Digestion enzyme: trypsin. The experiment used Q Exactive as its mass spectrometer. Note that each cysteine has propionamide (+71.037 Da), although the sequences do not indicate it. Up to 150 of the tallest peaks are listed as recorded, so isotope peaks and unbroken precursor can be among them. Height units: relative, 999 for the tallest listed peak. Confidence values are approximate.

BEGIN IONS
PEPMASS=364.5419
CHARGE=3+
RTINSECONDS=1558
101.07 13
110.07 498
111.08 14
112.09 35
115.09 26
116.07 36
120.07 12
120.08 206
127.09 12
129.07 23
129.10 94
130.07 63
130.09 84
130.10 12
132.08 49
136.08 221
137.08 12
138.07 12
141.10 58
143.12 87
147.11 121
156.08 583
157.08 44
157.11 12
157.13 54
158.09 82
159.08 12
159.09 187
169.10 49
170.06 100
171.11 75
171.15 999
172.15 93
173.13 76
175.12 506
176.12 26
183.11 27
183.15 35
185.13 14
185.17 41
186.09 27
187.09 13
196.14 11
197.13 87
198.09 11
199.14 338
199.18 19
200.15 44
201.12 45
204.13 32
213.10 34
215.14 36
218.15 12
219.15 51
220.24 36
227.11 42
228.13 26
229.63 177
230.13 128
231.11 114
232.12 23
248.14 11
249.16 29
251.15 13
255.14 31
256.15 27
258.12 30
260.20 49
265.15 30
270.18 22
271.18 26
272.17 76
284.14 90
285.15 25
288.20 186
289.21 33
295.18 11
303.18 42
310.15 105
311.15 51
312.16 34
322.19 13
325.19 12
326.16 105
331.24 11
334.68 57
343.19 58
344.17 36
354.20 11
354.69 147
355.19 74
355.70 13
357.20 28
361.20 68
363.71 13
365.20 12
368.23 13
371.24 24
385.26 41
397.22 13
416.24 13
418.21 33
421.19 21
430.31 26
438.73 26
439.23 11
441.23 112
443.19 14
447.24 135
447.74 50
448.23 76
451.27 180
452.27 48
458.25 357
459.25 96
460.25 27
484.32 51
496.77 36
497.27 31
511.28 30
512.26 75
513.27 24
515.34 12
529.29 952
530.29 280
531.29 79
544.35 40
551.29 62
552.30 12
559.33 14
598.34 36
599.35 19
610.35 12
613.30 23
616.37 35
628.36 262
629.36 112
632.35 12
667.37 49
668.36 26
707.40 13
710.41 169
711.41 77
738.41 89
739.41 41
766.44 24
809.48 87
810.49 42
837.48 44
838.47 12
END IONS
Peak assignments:
  156.08 y1
  227.11 y2
  284.14 y3
  397.22 y4
  551.29 y6
  707.40 y7
  354.20 y7(2+)
  447.24 y8(2+)
  496.77 y9(2+)
  199.14 b2
  138.07 y1-H2O
  438.73 y8-NH3(2+)
  171.15 a2
  228.13 internal-GLG
  325.19 internal-PGLG
  110.07 imm H
  112.09 imm R-NH3
  159.09 imm W
  111.08 imm H 13C
  157.08 y1 13C
  172.15 a2 13C
  200.15 b2 13C
  439.23 y8-NH3(2+) 13C
  447.74 y8(2+) 13C
  497.27 y9(2+) 13C
  552.30 y6 13C
Putative peptide: VVWRPGLGAH (0.99)
Modifications: none | Calculated monoisotopic mass: 1090.6036 Da | Precursor mass error: +0.2 ppm | Share of listed intensity explained: 29% | Cleavages seen: 8 of 9 | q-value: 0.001 | Measured neutral mass: 1090.604 Da | Termini: one end was not made by the enzyme | Stretches of unproven order: P5-G6